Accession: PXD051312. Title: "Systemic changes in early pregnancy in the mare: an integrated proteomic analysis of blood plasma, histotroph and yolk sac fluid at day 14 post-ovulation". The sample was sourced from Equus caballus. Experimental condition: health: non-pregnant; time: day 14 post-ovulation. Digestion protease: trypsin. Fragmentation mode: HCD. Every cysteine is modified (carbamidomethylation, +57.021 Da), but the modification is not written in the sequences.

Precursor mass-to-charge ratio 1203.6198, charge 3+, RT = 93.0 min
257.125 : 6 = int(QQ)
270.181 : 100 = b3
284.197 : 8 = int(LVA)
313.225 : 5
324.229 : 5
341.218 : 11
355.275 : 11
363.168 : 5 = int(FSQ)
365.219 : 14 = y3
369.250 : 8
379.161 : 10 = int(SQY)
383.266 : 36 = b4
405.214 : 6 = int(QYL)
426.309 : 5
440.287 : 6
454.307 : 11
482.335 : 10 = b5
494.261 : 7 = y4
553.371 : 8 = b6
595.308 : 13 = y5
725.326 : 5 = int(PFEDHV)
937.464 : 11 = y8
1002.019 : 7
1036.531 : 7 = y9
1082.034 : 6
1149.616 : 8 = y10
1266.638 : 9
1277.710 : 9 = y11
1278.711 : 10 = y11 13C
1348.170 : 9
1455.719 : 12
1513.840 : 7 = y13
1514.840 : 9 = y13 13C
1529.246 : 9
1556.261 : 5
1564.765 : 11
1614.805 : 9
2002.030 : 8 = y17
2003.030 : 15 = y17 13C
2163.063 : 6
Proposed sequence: GLVLVAFSQYLQQCPFEDHVKLVNEVTEFAK
ID confidence: fairly confident
Elemental formula: C166H254N40O48S; Calculated monoisotopic mass: 3607.8385 Da; Error: -0.3 ppm; Bond coverage: 13 of 30; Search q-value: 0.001; Source protein: Albumin (ALB, P35747); Residues: 45-75